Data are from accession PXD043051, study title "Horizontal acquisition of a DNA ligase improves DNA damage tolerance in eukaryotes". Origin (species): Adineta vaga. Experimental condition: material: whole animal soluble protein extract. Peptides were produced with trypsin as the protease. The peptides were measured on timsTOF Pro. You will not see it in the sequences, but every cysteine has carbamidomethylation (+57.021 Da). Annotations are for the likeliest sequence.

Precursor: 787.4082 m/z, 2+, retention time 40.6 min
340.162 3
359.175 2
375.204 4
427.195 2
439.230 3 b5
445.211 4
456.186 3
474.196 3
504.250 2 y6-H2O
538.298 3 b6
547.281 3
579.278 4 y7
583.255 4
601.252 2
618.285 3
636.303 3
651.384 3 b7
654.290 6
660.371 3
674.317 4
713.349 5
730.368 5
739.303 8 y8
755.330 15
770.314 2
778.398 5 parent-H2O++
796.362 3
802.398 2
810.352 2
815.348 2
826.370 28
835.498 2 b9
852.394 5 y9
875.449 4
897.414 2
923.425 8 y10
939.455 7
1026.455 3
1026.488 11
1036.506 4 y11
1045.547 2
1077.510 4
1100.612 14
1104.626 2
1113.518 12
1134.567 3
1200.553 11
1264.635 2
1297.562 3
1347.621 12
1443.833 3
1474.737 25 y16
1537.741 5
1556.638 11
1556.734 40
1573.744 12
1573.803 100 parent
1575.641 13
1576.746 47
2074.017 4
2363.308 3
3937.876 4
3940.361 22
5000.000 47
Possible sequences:
- VPGGQVLAICGSSGSGK [0.90]
PTMs: only the fixed ones | Elemental formula: C65H112N20O23S | Monoisotopic mass: 1572.7930 Da | Precursor mass error: +5.6 ppm | Bonds covered: 7 of 16